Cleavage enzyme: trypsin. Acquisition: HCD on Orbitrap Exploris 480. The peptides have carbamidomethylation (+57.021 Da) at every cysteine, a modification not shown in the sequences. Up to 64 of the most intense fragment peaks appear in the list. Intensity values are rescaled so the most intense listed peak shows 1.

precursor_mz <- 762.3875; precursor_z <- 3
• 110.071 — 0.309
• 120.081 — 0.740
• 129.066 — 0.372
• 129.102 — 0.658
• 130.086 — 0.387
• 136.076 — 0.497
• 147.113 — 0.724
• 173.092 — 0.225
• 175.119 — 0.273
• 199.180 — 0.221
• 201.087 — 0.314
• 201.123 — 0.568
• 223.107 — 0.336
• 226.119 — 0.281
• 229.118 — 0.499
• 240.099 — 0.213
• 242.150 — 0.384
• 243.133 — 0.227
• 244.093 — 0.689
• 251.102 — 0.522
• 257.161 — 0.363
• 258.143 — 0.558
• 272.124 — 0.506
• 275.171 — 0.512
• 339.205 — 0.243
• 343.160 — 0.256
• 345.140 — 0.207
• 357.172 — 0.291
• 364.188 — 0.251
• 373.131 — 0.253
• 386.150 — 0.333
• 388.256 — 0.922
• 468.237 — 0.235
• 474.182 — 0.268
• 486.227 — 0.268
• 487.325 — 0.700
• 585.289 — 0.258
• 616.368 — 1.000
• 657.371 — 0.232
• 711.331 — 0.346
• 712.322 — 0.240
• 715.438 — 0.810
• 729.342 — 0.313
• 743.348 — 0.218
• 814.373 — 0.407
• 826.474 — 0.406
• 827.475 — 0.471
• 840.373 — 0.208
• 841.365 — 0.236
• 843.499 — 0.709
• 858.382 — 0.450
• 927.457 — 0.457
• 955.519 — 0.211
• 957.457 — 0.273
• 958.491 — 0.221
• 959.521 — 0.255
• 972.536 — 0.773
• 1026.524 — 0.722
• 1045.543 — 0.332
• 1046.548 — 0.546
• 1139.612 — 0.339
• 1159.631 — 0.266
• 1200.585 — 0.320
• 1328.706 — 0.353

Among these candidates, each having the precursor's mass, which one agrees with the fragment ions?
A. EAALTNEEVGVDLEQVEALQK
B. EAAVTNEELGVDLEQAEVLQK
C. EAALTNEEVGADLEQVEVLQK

C
Ion types: b and y; matched: 9 for A, 9 for B and 14 for C.

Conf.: 99%
Fragment annotation: int. GA (129.066) | y(1)-H2O (129.102) | y(1)-NH3 (130.086) | y(1) (147.113) | a(2) (173.092) | b(2) (201.087) | int. EV-CO (201.123) | int. EV (229.118) | int. LQ (242.150) | int. LE (243.133) | int. NE (244.093) | y(2)-H2O (257.161) | y(2)-NH3 (258.143) | b(3) (272.124) | y(2) (275.171) | int. VGAD (343.160) | int. TNE (345.140) | y(3) (388.256) | int. TNEE (474.182) | y(4) (487.325) | y(5) (616.368) | b(7)-H2O (711.331) | b(7)-NH3 (712.322) | y(6) (715.438) | b(7) (729.342) | y(7)-NH3 (826.474) | b(8)-H2O (840.373) | b(8)-NH3 (841.365) | y(7) (843.499) | b(8) (858.382) | y(8)-NH3 (955.519) | b(9) (957.457) | y(8) (972.536) | y(12) (1328.706)
Likely co-fragmented peptide: SYLLSMGIANPVTR (2+, m/z 761.41): y(1) (175.119) | b(2) (251.102) | b(3) (364.188) | y(6) (657.371) | y(8) (827.475) | y(10) (1045.543)